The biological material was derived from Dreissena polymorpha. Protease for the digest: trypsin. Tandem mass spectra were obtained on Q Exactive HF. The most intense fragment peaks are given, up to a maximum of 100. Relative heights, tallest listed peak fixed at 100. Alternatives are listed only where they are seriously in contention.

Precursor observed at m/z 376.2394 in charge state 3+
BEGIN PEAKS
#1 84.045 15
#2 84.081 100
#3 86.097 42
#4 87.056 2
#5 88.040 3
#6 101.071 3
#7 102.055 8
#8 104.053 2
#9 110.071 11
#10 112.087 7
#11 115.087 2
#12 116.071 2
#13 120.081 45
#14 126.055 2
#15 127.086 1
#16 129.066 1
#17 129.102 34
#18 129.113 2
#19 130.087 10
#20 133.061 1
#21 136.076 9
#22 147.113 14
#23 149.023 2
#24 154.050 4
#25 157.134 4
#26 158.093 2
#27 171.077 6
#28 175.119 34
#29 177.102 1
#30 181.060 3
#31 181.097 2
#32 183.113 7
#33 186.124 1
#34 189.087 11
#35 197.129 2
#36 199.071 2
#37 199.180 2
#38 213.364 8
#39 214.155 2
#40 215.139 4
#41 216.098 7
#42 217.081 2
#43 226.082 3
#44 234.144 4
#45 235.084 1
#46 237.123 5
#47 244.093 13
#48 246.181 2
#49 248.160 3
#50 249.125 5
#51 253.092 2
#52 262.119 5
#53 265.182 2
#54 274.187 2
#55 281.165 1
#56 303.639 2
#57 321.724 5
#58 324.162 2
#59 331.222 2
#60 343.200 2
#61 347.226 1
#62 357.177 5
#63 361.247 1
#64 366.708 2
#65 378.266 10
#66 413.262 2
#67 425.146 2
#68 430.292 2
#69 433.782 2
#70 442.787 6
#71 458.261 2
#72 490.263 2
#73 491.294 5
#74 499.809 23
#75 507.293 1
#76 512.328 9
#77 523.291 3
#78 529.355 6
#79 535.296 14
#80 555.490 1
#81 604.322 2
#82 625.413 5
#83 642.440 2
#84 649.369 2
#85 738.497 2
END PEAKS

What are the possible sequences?
1. KNELIVVRR, 99%

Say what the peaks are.
immonium K-NH3 at 84.081, immonium L/I at 86.097, y(1) at 175.119, y(8)^2 at 499.809, immonium E-H2O at 84.045, y(6)^2 at 378.266, y(4)-NH3 at 512.328, immonium E at 102.055, immonium R-NH3 at 112.087, y(7)^2 at 442.787, y(4) at 529.355, int. NEL at 357.177, y(8)-NH3^2 at 491.294, y(5)-NH3 at 625.413, y(5)^2 at 321.724, y(4)^2 at 265.182, y(1)-NH3 at 158.093, y(7)-H2O^2 at 433.782, immonium N at 87.056, y(6)-NH3 at 738.497, y(3)-NH3 at 413.262, y(3) at 430.292, y(5) at 642.440, y(2) at 331.222, immonium R at 129.113

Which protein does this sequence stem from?
Sorting nexin-2 (DPMN_100729, A0A9D4LGF3), residues 174 to 182.